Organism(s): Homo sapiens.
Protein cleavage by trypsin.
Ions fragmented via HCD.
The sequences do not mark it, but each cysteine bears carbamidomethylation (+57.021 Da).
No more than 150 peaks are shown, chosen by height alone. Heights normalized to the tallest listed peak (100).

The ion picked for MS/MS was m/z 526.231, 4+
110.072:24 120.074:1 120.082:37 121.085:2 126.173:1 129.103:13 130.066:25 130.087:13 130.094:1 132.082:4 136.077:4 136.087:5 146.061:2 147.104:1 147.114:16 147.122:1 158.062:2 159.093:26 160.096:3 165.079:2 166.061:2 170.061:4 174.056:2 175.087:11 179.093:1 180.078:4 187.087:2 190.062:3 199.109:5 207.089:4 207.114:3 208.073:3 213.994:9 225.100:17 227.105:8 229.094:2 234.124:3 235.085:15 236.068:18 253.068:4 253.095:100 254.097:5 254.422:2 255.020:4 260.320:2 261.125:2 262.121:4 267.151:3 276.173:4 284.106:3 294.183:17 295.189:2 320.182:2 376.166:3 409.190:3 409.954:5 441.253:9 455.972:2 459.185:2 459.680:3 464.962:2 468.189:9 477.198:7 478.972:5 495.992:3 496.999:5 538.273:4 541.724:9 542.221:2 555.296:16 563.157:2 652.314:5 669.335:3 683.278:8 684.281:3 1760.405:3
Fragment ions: 253.095 = b2; 120.082 = F immonium; 159.093 = W immonium; 110.072 = H immonium; 236.068 = b2-NH3; 225.100 = a2; 294.183 = y2; 147.114 = y1; 555.296 = y4; 235.085 = b2-H2O; 130.087 = y1-NH3; 129.103 = y1-H2O; 441.253 = y3; 468.189 = b8-H2O++; 227.105 = internal PE; 477.198 = b8++; 254.097 = b2 M+1; 652.314 = y5-NH3; 199.109 = internal PE-CO; 538.273 = y4-NH3; 136.077 = Y immonium; 262.121 = internal NF; 276.173 = y2-H2O; 376.166 = internal NNF; 669.335 = y5; 234.124 = internal NF-CO; 160.096 = W immonium M+1; 409.190 = internal NFF; 295.189 = y2 M+1; 229.094 = internal NN; 121.085 = F immonium M+1
ID: N[Deamidated]HPESYHSYMWNNFFK
Confidence: 50%
Alternative assignments: DHPESYHSFM[Oxidation]WNNFFK 40%
More than one peptide fits the precursor and some of the fragments.